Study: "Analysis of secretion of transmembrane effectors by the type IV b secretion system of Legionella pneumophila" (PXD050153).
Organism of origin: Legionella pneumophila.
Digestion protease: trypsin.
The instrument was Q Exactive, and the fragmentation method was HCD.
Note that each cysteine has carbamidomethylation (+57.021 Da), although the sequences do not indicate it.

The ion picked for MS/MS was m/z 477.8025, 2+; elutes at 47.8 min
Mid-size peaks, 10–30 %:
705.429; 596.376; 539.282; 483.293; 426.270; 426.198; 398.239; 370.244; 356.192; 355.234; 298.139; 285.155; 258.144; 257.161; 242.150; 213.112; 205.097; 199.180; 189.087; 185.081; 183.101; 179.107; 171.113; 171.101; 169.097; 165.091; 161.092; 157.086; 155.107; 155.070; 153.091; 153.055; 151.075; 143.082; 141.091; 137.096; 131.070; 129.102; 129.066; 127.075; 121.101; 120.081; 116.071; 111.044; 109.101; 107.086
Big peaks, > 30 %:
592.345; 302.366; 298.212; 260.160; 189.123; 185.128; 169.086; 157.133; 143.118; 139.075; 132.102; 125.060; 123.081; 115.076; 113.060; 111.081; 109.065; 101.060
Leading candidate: ALILGAGVAGL
How sure: 0.99
PTMs: none
Chemical formula: C44H79N11O12
Mass error: -0.5 ppm
From protein: NAD(P) transhydrogenase subunit alpha part 1 (pntA_2, A0A378K2X0)
Position in protein: 169-179
Species: Legionella pneumophila
Precursor neutral mass: 953.590 Da
Peptide ends: one end was not made by the enzyme
Order not shown by the fragments: A1-L2, L4-G7
Matched peaks:
m/z 132.102: y1
m/z 189.123: y2
m/z 260.160: y3
m/z 185.128: b2
m/z 298.212: b3
m/z 596.376: b7
m/z 171.113: y2-H2O
m/z 242.150: y3-H2O
m/z 157.133: a2
m/z 285.155: int. GAGV
m/z 355.234: int. ILGA